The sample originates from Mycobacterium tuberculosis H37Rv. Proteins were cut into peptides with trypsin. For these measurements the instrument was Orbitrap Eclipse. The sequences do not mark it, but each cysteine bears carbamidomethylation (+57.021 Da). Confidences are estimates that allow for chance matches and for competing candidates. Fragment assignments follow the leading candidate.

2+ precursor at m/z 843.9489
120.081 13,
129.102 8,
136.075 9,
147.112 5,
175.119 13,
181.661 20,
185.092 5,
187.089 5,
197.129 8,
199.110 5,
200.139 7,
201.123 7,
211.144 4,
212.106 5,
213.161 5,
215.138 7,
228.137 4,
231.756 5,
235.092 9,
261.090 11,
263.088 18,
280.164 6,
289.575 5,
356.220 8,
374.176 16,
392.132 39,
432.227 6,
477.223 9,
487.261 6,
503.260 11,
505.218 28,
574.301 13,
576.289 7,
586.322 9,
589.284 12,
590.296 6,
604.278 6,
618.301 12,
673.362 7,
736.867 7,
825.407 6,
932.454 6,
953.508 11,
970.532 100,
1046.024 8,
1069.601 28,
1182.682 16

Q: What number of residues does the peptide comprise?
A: It contains 16 residues.

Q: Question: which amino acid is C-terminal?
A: It is lysine (K).

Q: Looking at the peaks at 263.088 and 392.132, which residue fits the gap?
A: It works out to 129.044, which fits glutamate (E) (residue mass 129.043).

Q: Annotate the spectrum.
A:
129.102,y1-18
147.112,y1
185.092,int(PS)
197.129,int(VP)
201.123,int(SI)
213.161,int(LV)
235.092,a2
261.090,int(ME)
263.088,b2
356.220,int(EIL)
374.176,int(MEI)
392.132,b3
432.227,y4
477.223,a4
487.261,int(MEIL)
503.260,y5
505.218,b4
574.301,y6
618.301,b5
673.362,y7
953.508,y10-17
970.532,y10
1069.601,y11
1182.682,y12

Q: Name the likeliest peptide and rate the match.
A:
1. MMEILVPSIVAANGNK	99%

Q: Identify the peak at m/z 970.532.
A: The ion observed at m/z 970.532 is y10. It represents the last 10 residues (PSIVAANGNK), charge 1+.

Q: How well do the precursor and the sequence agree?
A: The error is -0.7 ppm, given a calculated m/z of 843.9495.

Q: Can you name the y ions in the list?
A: y1, y4, y5, y6, y7, y10, y11 and y12.

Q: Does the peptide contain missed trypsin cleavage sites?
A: Zero missed sites.